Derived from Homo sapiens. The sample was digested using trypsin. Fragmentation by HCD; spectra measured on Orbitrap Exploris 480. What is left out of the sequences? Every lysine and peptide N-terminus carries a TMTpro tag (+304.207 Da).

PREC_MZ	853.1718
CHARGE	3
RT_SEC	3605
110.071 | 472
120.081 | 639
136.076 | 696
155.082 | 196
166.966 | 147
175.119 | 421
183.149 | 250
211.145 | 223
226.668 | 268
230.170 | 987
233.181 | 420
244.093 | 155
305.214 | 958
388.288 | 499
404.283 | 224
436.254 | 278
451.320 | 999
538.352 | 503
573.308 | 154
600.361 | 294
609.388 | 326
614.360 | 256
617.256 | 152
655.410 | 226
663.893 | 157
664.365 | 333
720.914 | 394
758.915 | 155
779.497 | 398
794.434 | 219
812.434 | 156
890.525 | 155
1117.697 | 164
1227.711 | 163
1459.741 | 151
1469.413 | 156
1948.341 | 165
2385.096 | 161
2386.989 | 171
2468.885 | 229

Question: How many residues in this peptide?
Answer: The peptide is 15 residues long.

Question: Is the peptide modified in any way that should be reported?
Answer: No.

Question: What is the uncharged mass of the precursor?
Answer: The expression (m/z − 1.00728) × 3 evaluates to 2556.494 Da.

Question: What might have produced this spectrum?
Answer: MLDMKVNPIQGLASK
Assignment confidence: 0.99

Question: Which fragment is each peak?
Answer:
451.320	y1
538.352	y2
609.388	y3
779.497	y5
1117.697	y8
436.254	b1
664.365	b3
1227.711	b5
614.360	b5++
663.893	b6++
720.914	b7++
890.525	y6-NH3
305.214	intact tag

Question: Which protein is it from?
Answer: Cytochrome c oxidase subunit 4 isoform 1, mitochondrial (COX4I1, P13073), residues 145 to 159.

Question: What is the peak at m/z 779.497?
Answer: The peak at m/z 779.497 is the ion y5, which here means the last 5 residues (GLASK), charge 1+.

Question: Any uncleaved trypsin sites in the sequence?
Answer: Missed cleavages: 1; C-terminal to K5.

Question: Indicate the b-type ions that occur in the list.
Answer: b1, b3, b5, b6 and b7.